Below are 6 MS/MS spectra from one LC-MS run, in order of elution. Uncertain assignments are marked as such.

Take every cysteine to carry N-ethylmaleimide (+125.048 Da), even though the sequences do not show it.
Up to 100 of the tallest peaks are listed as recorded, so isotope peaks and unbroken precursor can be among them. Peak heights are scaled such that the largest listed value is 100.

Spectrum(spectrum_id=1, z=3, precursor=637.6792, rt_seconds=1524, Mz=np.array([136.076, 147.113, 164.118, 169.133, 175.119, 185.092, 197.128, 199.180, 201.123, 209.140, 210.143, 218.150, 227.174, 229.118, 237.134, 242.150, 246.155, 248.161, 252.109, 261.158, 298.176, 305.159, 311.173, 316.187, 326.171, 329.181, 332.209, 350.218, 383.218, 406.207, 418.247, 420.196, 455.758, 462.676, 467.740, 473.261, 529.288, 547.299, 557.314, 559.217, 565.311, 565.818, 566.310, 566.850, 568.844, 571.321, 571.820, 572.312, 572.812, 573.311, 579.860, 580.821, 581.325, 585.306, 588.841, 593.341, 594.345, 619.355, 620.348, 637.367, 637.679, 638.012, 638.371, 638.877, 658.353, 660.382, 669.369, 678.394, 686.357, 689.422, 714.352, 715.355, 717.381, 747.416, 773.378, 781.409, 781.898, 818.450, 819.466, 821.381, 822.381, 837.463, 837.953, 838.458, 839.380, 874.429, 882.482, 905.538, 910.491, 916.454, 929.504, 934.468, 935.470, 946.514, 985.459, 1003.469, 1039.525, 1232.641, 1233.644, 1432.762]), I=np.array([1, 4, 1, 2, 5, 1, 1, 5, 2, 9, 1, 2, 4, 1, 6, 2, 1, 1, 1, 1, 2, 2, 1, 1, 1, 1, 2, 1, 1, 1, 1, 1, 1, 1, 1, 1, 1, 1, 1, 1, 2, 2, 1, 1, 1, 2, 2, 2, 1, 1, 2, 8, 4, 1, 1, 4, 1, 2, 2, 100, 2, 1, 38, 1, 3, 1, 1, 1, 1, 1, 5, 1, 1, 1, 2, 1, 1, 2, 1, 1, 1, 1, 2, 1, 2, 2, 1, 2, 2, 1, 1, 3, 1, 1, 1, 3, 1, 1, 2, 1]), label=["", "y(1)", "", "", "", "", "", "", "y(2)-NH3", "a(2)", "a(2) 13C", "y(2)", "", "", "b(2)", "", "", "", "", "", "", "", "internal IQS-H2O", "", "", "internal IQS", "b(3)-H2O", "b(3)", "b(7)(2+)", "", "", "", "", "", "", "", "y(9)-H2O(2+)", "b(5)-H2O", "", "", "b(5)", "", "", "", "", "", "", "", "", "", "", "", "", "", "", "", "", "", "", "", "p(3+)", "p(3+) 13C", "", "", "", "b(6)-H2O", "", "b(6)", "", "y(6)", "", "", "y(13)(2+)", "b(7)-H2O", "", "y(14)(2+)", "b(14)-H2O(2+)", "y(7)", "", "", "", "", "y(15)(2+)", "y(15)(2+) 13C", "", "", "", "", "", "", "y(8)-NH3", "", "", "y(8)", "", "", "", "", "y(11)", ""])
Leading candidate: HVIQSISAQ(deam)QEKETIAK - 80% or HVIQSISAQQEKETIAK at M+1 - 5% or something else - 15%
Deamidation and a 13C precursor both add about 1 Da.

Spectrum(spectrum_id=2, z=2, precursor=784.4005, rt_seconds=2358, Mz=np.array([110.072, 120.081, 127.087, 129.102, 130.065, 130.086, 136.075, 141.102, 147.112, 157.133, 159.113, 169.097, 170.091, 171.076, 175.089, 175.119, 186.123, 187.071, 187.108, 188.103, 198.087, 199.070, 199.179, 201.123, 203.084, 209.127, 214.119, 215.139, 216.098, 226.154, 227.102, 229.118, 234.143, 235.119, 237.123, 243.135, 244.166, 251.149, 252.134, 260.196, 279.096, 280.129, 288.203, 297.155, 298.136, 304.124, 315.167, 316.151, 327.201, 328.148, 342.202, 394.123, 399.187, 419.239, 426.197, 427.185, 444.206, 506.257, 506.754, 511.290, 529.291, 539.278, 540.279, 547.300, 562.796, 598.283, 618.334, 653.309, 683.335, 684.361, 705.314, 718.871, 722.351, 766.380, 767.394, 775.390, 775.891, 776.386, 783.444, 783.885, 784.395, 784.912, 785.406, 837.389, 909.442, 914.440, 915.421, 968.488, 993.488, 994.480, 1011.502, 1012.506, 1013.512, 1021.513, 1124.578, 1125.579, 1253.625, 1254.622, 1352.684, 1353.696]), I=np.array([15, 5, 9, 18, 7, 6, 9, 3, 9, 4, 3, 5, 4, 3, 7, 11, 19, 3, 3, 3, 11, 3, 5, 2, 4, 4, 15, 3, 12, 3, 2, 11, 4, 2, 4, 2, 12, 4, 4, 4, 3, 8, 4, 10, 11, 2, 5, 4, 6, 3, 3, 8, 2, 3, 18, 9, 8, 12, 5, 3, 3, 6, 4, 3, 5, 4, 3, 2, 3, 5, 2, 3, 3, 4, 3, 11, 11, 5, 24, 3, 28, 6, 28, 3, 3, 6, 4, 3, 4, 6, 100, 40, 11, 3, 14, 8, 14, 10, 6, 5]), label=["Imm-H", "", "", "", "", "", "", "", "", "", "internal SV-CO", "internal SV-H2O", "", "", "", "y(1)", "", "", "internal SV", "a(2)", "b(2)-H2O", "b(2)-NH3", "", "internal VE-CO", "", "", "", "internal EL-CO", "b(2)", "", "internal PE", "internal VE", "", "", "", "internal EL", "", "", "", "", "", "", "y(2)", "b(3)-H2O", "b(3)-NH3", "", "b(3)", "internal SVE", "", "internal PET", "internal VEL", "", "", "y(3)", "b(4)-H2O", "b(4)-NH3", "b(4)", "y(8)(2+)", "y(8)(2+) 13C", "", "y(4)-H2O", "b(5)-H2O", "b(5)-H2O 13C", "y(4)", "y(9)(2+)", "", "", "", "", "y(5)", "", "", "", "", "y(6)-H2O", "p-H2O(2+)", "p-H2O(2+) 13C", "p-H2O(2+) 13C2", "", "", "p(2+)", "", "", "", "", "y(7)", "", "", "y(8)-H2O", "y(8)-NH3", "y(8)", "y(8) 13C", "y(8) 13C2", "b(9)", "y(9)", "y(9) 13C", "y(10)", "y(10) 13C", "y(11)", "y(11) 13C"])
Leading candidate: QSVELPETHQMLR - 99%

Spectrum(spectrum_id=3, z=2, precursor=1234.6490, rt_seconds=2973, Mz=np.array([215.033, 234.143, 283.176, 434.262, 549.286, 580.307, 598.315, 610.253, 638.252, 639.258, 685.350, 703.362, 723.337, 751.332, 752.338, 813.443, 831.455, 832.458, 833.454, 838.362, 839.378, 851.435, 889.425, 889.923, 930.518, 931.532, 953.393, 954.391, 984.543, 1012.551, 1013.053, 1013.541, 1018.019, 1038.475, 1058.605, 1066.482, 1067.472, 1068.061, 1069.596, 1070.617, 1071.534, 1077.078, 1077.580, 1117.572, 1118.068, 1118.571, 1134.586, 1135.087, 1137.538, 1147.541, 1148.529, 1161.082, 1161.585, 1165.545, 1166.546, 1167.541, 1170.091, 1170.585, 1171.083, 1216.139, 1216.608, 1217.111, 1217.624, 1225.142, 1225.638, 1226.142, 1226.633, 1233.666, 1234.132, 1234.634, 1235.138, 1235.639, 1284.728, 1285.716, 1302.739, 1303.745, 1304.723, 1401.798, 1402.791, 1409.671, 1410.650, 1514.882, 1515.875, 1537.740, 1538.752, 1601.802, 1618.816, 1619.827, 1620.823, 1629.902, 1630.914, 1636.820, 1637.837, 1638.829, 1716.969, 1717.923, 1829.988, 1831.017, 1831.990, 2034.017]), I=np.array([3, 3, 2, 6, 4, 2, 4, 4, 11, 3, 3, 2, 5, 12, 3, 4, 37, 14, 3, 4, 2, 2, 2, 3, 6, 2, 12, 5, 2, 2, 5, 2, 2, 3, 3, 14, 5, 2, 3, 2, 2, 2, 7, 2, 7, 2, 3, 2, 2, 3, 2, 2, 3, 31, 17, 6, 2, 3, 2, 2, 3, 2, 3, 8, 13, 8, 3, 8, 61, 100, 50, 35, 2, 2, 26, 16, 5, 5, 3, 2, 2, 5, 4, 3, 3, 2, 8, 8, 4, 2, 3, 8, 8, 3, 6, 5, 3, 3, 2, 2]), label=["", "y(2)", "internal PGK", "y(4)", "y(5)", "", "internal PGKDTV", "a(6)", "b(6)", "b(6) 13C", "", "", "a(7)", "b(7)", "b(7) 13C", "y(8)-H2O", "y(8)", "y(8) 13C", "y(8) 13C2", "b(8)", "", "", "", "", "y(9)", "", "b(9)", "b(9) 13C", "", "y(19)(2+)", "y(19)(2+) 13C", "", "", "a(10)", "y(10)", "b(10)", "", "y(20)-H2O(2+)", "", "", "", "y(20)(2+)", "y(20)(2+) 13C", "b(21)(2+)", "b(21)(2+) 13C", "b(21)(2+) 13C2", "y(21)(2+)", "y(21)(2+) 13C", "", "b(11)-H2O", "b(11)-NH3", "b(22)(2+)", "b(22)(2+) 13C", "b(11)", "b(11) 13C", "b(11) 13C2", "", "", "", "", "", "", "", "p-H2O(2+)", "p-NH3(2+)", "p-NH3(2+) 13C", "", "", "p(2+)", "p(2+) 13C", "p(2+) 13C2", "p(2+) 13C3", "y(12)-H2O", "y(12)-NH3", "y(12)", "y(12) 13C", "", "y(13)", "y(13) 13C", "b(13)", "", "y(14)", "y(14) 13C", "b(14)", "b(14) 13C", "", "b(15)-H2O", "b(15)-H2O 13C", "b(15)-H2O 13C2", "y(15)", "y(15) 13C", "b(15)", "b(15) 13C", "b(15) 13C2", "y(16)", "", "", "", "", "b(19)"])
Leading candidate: AQDEGHLSDIVPFKVPGKDTVSK at M+1 - 99%

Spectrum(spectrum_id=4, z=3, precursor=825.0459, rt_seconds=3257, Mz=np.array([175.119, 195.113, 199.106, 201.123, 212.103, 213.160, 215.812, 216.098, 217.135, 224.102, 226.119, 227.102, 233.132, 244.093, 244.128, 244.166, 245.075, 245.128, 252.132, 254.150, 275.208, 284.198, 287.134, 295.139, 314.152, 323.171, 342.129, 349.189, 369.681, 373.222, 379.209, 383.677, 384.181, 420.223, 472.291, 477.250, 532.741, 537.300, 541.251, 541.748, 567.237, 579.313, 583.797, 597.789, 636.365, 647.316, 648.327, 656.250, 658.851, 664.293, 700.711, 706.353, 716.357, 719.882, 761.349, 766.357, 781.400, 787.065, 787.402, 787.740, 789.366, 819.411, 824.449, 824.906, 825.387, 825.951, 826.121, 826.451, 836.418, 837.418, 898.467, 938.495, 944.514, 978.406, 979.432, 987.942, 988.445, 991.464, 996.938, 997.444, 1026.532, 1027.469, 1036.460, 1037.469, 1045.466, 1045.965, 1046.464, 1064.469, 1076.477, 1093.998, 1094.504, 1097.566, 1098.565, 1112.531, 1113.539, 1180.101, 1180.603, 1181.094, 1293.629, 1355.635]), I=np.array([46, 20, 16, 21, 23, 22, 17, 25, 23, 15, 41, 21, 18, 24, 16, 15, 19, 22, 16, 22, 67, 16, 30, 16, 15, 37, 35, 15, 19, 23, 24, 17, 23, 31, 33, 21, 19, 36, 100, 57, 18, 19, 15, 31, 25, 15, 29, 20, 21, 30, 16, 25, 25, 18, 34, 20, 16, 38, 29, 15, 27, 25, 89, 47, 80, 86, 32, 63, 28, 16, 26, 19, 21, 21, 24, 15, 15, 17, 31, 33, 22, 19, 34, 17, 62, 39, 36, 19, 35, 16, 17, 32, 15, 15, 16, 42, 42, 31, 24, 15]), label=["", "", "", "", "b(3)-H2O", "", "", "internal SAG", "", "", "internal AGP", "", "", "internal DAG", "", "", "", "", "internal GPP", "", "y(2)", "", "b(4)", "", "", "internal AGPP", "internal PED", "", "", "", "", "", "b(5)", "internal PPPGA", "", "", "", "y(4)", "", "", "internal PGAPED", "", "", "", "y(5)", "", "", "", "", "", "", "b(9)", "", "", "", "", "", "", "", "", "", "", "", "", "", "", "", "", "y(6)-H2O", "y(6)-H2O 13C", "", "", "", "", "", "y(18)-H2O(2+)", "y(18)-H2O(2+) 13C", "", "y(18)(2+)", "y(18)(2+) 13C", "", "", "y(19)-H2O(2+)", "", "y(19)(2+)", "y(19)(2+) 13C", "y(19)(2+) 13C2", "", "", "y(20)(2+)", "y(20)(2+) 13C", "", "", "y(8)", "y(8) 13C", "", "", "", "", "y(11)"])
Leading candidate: ASAGPPPGAPEDAGADEEW(diox)VFDKK - 40% or something else - 60%

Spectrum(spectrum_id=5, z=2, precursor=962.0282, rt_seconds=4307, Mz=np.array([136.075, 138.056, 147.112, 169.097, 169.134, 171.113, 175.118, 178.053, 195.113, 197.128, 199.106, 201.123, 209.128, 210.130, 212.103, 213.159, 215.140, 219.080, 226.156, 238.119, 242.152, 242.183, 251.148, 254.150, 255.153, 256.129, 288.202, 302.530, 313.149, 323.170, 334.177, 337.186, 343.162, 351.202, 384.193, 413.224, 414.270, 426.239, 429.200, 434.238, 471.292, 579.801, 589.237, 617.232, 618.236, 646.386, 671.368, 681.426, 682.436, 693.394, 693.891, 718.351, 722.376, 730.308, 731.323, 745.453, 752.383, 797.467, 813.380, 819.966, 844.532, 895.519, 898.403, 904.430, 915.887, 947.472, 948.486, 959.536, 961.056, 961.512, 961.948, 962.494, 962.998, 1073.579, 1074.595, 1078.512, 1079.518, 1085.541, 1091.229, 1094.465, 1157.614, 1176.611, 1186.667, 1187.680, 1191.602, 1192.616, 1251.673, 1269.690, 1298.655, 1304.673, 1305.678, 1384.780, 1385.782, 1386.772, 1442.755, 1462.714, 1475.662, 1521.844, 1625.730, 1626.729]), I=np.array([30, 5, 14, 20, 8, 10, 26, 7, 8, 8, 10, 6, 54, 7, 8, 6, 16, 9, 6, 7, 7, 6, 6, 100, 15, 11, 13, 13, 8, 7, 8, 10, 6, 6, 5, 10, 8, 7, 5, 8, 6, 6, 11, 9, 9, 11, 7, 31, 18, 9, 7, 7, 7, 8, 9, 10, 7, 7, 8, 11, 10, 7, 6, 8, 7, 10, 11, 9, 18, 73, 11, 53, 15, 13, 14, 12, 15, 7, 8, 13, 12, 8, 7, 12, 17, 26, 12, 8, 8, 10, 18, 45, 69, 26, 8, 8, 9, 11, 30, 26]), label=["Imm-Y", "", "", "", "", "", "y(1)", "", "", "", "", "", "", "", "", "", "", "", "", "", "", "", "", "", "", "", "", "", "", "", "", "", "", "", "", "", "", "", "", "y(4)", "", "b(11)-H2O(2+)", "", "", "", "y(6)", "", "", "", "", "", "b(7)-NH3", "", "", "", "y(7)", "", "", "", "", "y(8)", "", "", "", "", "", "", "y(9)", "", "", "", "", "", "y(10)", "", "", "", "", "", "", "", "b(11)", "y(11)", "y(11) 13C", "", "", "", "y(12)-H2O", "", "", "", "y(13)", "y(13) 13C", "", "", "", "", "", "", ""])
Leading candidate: SYASKPTLNDVVIVSATR at M+2 - 99%

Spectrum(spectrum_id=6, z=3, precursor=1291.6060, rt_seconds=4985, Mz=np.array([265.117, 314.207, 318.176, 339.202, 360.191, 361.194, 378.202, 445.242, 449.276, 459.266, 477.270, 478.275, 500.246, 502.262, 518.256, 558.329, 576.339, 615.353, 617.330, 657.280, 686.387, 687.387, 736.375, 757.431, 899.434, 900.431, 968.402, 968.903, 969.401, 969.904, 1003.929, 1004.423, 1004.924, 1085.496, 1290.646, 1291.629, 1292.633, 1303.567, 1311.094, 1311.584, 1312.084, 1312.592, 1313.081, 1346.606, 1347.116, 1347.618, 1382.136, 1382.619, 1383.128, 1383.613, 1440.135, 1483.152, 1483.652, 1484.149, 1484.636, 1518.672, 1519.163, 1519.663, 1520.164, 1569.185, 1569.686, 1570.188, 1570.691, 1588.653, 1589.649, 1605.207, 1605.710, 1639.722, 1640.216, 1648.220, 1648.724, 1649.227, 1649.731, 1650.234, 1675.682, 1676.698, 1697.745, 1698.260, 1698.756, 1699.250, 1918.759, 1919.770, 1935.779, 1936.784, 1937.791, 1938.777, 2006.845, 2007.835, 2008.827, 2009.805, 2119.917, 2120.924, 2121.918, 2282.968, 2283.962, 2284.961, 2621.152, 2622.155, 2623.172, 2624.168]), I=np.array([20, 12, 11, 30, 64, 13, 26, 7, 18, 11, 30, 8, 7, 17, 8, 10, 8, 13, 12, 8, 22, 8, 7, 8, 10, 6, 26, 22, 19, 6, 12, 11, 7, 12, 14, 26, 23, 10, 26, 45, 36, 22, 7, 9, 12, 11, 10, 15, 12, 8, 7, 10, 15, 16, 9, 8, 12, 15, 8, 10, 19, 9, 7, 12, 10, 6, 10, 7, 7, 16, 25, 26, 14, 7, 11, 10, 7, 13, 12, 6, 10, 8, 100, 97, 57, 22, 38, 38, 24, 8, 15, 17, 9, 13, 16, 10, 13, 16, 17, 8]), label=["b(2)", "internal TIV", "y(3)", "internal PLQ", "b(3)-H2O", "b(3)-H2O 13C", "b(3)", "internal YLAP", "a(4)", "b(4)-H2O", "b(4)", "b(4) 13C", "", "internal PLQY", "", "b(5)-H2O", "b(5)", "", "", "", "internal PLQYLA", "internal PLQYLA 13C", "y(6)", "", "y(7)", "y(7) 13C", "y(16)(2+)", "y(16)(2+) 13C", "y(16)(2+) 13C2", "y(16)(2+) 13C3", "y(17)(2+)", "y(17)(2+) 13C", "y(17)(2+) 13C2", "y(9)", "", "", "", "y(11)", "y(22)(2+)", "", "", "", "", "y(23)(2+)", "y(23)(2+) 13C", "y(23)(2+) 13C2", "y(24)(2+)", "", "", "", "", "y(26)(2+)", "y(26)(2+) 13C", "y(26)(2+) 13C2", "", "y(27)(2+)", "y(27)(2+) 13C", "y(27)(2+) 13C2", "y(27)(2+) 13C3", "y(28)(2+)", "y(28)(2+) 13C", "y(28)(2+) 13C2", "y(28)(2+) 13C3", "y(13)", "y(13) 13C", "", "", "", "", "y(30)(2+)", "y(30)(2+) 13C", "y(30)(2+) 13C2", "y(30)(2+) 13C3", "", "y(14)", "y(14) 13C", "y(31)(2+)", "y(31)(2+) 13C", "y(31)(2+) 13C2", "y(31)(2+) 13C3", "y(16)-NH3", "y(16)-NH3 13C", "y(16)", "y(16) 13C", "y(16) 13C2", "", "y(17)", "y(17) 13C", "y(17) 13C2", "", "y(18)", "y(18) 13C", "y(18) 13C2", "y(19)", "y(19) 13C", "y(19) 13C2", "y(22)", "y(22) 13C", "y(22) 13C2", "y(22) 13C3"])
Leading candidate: YTIVVSATASDAAPLQYLAPYSGCSMGEYFRDNGK at M+2 - 99%

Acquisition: The biological material was derived from Rattus norvegicus. Study of how hyperglycemia affects heart sensitivity to ischemia-reperfusion. Isolated rat hearts were perfused ex vivo with normoglycemic or hyperglycemic Krebs-Henseleit buffer and submitted to ischemia-reperfusion, and cardiac mitochondria were analysed by label-free shotgun proteomics. Sample conditions: material: cardiac mitochondria; treatment: ex vivo ischemia-reperfusion; medium: hyperglycemic Krebs-Henseleit buffer. Digestion enzyme: trypsin. MS instrument: Q Exactive HF.